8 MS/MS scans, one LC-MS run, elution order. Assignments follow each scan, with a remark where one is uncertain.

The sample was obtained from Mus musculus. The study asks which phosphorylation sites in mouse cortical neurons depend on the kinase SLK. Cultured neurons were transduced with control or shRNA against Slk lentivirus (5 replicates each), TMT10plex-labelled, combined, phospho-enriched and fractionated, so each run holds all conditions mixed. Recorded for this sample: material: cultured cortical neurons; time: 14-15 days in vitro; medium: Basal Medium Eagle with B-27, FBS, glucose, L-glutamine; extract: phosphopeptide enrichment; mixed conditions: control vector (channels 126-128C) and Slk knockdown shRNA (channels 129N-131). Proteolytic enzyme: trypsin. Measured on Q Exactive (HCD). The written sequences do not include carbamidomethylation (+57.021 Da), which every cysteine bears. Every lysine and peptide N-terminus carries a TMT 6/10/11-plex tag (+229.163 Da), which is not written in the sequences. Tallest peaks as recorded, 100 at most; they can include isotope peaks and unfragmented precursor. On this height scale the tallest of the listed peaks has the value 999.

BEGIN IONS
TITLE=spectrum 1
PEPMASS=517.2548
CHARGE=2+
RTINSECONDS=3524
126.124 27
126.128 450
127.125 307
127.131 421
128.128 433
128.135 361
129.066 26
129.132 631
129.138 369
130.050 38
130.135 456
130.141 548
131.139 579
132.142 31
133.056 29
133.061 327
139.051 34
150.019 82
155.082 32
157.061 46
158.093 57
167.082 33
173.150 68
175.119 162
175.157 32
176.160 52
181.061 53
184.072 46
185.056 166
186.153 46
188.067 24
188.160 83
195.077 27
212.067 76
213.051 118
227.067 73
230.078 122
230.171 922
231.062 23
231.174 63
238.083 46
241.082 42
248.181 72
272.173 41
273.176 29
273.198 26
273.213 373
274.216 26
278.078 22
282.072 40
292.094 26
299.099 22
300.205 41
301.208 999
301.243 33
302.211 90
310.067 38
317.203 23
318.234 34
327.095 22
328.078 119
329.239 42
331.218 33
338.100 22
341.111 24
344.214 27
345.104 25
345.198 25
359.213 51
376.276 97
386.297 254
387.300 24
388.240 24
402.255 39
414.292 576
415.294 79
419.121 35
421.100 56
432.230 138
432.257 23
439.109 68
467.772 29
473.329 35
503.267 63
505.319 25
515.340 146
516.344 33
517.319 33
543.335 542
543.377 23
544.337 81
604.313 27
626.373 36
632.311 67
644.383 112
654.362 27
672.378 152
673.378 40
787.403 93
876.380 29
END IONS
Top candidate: no peptide assigned

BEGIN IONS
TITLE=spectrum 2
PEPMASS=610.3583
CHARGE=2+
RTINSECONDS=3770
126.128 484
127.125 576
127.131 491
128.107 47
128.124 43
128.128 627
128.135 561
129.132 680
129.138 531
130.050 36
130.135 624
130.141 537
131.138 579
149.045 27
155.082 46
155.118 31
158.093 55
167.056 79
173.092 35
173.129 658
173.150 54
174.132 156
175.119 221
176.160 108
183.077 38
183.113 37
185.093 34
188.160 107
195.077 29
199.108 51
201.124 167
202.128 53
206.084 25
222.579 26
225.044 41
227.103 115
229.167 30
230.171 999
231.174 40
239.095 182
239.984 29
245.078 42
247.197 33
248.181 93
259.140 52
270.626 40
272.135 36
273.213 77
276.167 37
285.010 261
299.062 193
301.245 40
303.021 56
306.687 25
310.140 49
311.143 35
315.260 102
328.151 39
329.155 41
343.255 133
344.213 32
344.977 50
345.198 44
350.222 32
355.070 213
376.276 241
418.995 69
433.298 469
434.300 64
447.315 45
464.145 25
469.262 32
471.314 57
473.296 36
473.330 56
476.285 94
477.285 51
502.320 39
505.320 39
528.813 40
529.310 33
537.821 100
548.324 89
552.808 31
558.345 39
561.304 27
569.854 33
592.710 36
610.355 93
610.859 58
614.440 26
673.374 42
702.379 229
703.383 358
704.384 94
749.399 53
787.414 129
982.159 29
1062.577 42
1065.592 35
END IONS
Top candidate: IQSNDGK, 80% / something else, 20%
Fragment assignments: cleaved tag (230.171), reporter ion (129.132), reporter ion (128.128), reporter ion (130.135), reporter ion (131.138), reporter ion (127.125), reporter ion (128.135), reporter ion (130.141), reporter ion (129.138), reporter ion (127.131), reporter ion (126.128), y2 (433.298), y1 (376.276), b1 (343.255), b5 (787.414), a1 (315.260), p^2 (610.355), y3 (548.324), y2 isotope (434.300), p^2 isotope (610.859), b2 (471.314), y5 (749.399), reporter ion (128.124), cleaved tag isotope (231.174), b3 (558.345)

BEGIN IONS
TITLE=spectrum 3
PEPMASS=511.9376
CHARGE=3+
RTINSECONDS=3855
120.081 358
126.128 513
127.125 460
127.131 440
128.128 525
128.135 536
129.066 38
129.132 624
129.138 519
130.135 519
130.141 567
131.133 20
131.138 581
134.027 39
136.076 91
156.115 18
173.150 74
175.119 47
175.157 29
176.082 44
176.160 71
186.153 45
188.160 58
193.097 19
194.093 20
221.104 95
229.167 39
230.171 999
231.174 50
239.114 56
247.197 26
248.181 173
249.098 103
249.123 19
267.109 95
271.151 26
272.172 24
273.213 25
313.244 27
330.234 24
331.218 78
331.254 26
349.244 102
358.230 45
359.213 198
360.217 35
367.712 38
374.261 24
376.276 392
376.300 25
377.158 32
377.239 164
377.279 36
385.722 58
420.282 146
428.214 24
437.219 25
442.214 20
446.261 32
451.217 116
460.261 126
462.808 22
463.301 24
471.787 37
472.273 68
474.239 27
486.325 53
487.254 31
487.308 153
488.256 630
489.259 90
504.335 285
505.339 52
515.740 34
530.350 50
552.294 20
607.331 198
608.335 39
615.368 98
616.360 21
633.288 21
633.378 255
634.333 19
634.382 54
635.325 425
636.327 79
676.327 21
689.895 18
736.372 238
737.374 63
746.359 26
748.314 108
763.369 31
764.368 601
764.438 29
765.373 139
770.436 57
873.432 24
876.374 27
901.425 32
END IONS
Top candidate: EEFTT[Phospho]LQK, 80% / something else, 20%
Fragment assignments: cleaved tag (230.171), b2 (488.256), reporter ion (129.132), reporter ion (131.138), reporter ion (130.141), reporter ion (128.135), reporter ion (128.128), reporter ion (129.138), reporter ion (130.135), reporter ion (126.128), reporter ion (127.125), reporter ion (127.131), b3 (635.325), y1 (376.276), immonium F (120.081), y2 (504.335), b4 (736.372), b1 (359.213), a3 (607.331), y2-NH3 (487.308), a2 (460.261), b2 isotope (489.259), b3 isotope (636.327), a1 (331.218), b4 isotope (737.374), y2-H2O (486.325), y2 isotope (505.339), cleaved tag isotope (231.174), a3 isotope (608.335), b1 isotope (360.217), reporter ion (131.133)

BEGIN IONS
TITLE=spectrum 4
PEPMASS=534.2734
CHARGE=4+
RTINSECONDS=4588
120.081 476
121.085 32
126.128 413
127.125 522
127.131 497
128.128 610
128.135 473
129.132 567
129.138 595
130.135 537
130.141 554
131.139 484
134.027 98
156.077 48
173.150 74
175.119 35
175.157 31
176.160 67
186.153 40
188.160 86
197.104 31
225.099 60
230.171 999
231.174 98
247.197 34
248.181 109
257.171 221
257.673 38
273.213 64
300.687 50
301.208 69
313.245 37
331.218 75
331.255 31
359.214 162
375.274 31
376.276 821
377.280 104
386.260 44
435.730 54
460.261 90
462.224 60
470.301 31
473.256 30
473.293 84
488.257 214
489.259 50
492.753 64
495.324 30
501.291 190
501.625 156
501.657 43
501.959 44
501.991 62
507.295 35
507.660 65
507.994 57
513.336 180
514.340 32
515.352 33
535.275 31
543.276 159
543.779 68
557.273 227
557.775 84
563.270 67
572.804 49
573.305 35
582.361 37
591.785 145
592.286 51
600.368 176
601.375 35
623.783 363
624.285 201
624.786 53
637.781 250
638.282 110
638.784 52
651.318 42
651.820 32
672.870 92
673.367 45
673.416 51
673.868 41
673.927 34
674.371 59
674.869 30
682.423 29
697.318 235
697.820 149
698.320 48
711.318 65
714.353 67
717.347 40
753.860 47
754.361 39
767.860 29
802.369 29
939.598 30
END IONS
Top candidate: unassigned

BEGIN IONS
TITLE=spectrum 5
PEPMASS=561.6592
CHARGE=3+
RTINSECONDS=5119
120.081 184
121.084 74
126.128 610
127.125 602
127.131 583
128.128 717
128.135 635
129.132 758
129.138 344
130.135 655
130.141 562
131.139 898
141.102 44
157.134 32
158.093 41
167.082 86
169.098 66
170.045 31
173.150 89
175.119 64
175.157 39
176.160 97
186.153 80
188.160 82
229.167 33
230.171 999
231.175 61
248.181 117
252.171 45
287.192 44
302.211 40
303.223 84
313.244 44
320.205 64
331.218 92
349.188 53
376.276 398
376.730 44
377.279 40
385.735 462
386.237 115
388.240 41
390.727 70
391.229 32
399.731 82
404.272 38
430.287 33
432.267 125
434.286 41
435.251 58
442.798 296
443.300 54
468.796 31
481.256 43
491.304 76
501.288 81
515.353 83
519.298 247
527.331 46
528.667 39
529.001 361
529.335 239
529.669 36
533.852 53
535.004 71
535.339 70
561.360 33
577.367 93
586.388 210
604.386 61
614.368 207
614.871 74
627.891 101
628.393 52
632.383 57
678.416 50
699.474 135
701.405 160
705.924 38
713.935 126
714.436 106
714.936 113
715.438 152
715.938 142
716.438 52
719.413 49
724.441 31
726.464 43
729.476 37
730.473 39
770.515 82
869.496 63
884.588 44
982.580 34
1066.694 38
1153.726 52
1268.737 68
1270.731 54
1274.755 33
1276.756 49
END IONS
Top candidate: TTSIS[Phospho]PALARK, 98%
Modified residues: phosphorylation on S5 | Molecular formula: C65[13C]8H130N17[15N]2O23P | Matched intensity: 75% | Bond coverage: 7 of 10 | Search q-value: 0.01
Fragment assignments: cleaved tag (230.171), reporter ion (131.139), reporter ion (129.132), reporter ion (128.128), reporter ion (130.135), reporter ion (128.135), reporter ion (126.128), reporter ion (127.125), reporter ion (127.131), reporter ion (130.141), y1 (376.276), p-H3PO4^3 (529.001), reporter ion (129.138), y6^2 (442.798), b3 (519.298), p-H3PO4^3 isotope (529.335), y3-NH3 (586.388), b4-H2O (614.368), b5-H3PO4 (701.405), y4-NH3 (699.474), b2 (432.267), y10-H3PO4^2 (627.891), y9-H3PO4^2 (577.367), b1 (331.218), a1 (303.223), y2-NH3 (515.353), y5-NH3 (770.515), b3-H2O (501.288), a3 (491.304), int. PA (169.098), b7-H3PO4 (869.496), a4 (604.386), cleaved tag isotope (231.175), b4 (632.383), y6^2 isotope (443.300), y8-H3PO4^2 (533.852), y9-H3PO4 (1153.726), y10-H3PO4^2 isotope (628.393), int. PA-CO (141.102), y6 (884.588), y6-NH3^2 (434.286), y3^2 (302.211), y1 isotope (377.279), a2 (404.272), y8-H3PO4 (1066.694), p-H3PO4^3 2nd isotope (529.669), b8-H3PO4 (982.580)

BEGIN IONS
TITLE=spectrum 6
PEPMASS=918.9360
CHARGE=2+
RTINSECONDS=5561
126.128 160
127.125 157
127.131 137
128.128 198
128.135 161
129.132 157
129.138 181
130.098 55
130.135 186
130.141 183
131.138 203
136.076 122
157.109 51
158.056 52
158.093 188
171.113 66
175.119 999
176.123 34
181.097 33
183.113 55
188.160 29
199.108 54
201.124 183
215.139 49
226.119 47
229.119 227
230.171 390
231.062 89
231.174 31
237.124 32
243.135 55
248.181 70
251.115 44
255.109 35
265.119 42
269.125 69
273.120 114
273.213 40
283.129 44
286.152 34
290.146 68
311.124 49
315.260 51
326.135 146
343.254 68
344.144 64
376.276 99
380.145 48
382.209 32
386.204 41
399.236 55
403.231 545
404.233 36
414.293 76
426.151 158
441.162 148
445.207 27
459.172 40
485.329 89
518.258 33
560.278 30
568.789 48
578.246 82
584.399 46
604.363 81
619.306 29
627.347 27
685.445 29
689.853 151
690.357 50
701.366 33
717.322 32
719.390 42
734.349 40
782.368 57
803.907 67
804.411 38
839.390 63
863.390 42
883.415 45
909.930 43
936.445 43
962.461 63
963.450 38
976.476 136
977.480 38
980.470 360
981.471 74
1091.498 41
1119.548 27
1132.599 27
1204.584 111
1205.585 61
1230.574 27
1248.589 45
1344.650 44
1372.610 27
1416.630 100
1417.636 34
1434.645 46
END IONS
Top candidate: no reliable match
Several fragments fit a peptide of similar m/z: LAAVTYNGVDNNK, charge 2, m/z 919.02; its peaks: y1 (376.276), b2 (414.293), b3 (485.329), b4 (584.399), y3 (604.363), b5 (685.445), y4 (719.390)

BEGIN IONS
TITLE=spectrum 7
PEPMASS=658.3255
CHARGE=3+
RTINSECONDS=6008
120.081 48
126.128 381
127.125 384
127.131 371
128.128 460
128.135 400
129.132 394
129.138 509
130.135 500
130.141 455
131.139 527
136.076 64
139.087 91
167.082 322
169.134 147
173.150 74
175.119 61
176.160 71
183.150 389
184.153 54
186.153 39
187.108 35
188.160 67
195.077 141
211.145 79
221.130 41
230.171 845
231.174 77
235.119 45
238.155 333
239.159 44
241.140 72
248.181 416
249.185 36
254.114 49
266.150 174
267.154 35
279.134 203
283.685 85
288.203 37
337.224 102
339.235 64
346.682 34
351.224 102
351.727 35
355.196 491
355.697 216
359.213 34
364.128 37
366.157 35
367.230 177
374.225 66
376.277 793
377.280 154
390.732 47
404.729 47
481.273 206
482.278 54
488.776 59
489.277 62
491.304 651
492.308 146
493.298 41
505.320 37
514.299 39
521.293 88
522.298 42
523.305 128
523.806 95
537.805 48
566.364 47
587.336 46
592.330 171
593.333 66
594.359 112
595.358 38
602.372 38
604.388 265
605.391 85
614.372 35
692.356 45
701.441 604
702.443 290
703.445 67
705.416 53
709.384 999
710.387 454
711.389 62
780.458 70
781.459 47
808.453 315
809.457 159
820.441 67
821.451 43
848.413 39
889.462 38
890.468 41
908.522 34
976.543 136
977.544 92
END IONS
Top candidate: no confident match

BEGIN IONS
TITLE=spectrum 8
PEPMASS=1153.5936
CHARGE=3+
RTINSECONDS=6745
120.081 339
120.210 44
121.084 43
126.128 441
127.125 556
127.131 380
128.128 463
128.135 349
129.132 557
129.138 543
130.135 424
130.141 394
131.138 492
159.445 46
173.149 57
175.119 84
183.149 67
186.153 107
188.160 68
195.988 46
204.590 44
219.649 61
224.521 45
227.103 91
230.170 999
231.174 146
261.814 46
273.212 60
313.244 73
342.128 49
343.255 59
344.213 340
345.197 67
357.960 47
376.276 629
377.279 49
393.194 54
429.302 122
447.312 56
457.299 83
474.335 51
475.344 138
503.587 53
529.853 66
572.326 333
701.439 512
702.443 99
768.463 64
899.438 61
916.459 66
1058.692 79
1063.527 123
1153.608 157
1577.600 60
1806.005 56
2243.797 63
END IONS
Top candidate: no confident match